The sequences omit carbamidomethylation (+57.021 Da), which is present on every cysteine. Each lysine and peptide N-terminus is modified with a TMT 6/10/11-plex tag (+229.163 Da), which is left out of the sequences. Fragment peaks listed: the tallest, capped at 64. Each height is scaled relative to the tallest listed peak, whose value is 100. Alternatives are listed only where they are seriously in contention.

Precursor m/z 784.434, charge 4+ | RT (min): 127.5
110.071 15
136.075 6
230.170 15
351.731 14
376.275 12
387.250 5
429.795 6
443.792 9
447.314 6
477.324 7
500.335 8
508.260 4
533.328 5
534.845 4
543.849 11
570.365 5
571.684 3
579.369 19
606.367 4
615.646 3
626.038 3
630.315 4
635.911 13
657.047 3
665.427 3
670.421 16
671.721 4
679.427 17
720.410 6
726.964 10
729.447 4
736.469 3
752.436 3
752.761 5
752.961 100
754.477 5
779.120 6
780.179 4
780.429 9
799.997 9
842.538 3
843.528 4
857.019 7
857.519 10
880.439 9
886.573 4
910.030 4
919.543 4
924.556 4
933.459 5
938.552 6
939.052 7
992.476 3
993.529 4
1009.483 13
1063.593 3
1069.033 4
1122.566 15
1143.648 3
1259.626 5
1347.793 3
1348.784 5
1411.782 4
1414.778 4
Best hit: KDALLSALSIQNYHLECNETK 99%
Mods: only the fixed ones; Matched intensity: 59%; Bond coverage: 18 of 20; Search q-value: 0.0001; Species: Felis catus; Neutral mass: 3133.707 Da
Marked peaks:
ion	m/z
y1	376.275
y2	477.324
y3	606.367
y4	720.410
y5	880.439
y6	1009.483
y7	1122.566
y8	1259.626
y8++	630.315
b2++	351.731
b3++	387.250
b4	886.573
b4++	443.792
b5++	500.335
b6++	543.849
b7++	579.369
b8++	635.911
b9++	679.427
b11++	799.997
b12++	857.019
b13++	938.552
b14+++	671.721
b16+++	752.436
b6-H2O++	534.845
b7-H2O++	570.365
b9-H2O++	670.421
b10-H2O++	726.964
p-NH3++++	780.179
imm. H	110.071
imm. Y	136.075
cleaved tag	230.170
p-NH3++++ isotope	780.429
b12++ isotope	857.519
b13++ isotope	939.052

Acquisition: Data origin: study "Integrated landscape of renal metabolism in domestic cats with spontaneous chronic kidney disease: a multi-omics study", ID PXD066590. The biological material was derived from Felis catus. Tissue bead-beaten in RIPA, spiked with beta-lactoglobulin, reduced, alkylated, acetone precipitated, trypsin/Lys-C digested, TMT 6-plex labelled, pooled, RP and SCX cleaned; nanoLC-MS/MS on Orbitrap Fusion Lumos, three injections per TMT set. Sample details: material: kidney medulla. Digested with trypsin. Spectra from Orbitrap Fusion Lumos.